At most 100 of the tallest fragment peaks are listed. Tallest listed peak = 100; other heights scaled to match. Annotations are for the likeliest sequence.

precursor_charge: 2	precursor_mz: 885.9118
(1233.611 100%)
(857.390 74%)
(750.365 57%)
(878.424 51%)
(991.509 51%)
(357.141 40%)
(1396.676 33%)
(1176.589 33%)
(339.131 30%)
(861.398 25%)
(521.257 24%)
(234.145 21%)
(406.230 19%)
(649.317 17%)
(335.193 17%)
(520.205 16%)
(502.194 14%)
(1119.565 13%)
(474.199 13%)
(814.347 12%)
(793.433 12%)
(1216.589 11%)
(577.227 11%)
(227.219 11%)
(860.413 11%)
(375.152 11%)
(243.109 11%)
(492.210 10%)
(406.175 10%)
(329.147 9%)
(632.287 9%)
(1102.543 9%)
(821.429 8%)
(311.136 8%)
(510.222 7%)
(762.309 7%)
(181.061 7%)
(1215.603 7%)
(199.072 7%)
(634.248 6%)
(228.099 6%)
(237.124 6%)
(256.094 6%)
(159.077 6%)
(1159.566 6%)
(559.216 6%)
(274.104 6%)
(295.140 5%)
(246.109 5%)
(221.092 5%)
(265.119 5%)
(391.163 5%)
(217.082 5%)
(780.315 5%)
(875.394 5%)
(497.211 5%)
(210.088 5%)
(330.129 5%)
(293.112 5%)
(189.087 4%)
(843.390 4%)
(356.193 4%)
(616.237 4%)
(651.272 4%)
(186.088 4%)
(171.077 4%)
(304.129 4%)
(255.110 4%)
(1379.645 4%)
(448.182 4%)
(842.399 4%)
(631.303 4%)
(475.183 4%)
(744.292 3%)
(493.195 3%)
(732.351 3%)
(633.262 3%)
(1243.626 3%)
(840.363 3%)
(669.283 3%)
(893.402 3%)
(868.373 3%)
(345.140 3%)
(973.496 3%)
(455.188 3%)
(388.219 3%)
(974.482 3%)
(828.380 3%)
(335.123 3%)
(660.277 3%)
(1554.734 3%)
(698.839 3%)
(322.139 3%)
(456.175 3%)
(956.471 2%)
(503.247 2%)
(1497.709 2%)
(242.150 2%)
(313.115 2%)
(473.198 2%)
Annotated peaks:
159.077 → internal GT
186.088 → internal GQ
189.087 → a2
199.072 → b2-H2O
217.082 → b2
221.092 → internal YG
234.145 → y2
237.124 → internal TY-CO
242.150 → internal QI
243.109 → internal GGQ
246.109 → a3
256.094 → b3-H2O
265.119 → internal TY
274.104 → b3
304.129 → internal GTY-H2O
322.139 → internal GTY
335.193 → y3
345.140 → internal TQD
356.193 → internal GGQI
357.141 → b4-H2O
375.152 → b4
388.219 → y4-H2O
406.175 → internal YGGQ
406.230 → y4
473.198 → internal QTQD
503.247 → y5-H2O
520.205 → b5-H2O
521.257 → y5
577.227 → b6-H2O
631.303 → y6-H2O
632.287 → y6-NH3
634.248 → b7-H2O
649.317 → y6
698.839 → y13^2
732.351 → y7-H2O
750.365 → y7
762.309 → b8-H2O
780.315 → b8
860.413 → y8-H2O
861.398 → y8-NH3
875.394 → b9-H2O
878.424 → y8
893.402 → b9
973.496 → y9-H2O
974.482 → y9-NH3
991.509 → y9
1102.543 → y10-NH3
1119.565 → y10
1159.566 → y11-NH3
1176.589 → y11
1215.603 → y12-H2O
1216.589 → y12-NH3
1233.611 → y12
1379.645 → y13-NH3
1396.676 → y13
1497.709 → y14
1554.734 → y15
Possible identities: {"ESGTYGGQIQTQDATSK": 0.99}
Mods: none; Calculated mass: 1769.8068 Da; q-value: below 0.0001; Source protein: LOW QUALITY PROTEIN: uncharacterized protein (LOC100332822, A0A8M9PTZ5); Protein positions: 597-613; Species: Danio rerio; Neutral mass: 1769.809 Da

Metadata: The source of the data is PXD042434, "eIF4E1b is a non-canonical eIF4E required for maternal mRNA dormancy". Sample from Danio rerio. The digestion used trypsin. The technique used to fragment the peptides was HCD.